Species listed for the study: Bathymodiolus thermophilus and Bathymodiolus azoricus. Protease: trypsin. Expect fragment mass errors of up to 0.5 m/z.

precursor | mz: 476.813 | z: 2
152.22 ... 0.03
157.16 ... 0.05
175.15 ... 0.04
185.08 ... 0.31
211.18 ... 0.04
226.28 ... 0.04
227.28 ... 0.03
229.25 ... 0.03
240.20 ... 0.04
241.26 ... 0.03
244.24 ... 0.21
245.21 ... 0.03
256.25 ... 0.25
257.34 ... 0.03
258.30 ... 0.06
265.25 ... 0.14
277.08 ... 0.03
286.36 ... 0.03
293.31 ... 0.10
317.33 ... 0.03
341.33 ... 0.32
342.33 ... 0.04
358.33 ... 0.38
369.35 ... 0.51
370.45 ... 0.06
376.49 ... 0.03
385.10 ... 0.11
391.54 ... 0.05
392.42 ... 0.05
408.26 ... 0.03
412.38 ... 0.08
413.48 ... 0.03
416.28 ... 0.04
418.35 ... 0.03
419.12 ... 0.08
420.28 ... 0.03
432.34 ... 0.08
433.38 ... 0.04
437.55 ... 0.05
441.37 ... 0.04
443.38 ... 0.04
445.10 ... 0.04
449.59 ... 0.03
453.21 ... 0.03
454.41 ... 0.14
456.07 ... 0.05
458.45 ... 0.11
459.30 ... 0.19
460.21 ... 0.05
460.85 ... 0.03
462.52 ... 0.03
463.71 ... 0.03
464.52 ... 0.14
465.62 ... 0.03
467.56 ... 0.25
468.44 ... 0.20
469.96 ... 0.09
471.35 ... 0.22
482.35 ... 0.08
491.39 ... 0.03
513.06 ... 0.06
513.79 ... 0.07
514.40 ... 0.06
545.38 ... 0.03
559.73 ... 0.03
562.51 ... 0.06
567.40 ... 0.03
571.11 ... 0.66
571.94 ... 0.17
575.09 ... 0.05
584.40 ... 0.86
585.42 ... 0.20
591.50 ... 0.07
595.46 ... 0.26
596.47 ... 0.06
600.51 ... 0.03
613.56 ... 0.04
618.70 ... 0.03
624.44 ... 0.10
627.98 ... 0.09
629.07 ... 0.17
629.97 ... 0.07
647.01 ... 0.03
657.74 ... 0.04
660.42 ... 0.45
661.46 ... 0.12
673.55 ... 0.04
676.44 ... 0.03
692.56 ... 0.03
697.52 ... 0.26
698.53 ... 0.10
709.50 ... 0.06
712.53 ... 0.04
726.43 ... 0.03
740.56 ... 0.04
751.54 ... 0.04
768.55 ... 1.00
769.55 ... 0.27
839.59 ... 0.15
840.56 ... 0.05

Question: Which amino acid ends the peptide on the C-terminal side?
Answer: K, lysine.

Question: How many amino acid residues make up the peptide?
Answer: 9 residues.

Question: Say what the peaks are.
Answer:
| m/z | ion |
|---|---|
| 157.16 | a2 |
| 185.08 | b2 |
| 244.24 | y2 |
| 256.25 | b3 |
| 358.33 | y3 |
| 369.35 | b4 |
| 370.45 | b4 13C |
| 385.10 | y7^2+ |
| 454.41 | a5 or y4-NH3 |
| 471.35 | y4 |
| 482.35 | b5 |
| 584.40 | y5 |
| 585.42 | y5 13C |
| 595.46 | b6 |
| 596.47 | b6 13C |
| 692.56 | b7-NH3 |
| 697.52 | y6 |
| 698.53 | y6 13C |
| 709.50 | b7 |
| 751.54 | y7-NH3 |
| 768.55 | y7 |
| 769.55 | y7 13C |
| 839.59 | y8 |
| 840.56 | y8 13C |

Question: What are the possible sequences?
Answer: IAAILINPK 99%